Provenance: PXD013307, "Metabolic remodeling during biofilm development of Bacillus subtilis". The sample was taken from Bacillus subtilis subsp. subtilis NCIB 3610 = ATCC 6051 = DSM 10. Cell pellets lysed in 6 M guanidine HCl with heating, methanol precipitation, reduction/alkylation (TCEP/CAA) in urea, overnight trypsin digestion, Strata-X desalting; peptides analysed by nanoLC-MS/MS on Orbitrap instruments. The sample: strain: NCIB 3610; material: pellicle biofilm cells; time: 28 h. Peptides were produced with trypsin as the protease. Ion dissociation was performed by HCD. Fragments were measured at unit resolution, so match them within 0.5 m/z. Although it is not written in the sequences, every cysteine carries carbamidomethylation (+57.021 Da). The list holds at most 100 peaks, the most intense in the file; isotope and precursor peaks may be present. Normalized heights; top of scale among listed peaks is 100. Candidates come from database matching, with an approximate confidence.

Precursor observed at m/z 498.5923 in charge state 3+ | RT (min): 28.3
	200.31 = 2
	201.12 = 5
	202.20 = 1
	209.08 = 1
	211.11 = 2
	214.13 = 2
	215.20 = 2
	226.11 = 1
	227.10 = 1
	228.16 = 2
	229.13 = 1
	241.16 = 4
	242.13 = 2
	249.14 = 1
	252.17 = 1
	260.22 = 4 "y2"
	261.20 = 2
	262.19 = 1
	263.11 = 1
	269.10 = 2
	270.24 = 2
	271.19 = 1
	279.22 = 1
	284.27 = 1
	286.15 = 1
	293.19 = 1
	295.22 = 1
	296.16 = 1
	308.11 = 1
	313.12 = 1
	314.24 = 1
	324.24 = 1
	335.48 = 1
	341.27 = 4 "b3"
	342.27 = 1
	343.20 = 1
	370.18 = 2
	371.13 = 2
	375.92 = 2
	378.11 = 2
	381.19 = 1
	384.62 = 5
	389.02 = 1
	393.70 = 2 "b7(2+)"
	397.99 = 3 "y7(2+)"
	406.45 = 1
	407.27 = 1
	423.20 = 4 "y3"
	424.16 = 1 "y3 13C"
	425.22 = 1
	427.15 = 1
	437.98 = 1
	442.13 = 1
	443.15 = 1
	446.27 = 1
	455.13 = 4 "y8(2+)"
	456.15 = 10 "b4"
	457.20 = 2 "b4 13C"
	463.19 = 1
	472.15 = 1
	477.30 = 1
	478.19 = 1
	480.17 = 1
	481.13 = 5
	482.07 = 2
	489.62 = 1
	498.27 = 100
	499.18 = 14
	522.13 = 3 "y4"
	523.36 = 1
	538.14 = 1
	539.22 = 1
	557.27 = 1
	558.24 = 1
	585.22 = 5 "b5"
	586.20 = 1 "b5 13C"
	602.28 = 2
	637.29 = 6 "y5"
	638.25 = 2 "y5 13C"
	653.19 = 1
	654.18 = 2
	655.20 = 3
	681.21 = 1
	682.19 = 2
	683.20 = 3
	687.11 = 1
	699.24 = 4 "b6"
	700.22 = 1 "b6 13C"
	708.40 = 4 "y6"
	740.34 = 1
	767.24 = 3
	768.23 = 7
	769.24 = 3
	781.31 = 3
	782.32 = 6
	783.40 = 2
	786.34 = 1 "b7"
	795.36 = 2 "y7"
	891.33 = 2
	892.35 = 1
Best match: RLADENSADVYLK - confident
Modifications: none | Molecular formula: C64H104N18O23 | Matched intensity: 20% | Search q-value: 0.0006 | From protein: Cysteine synthase (cysK, P37887) | Position in protein: 22-34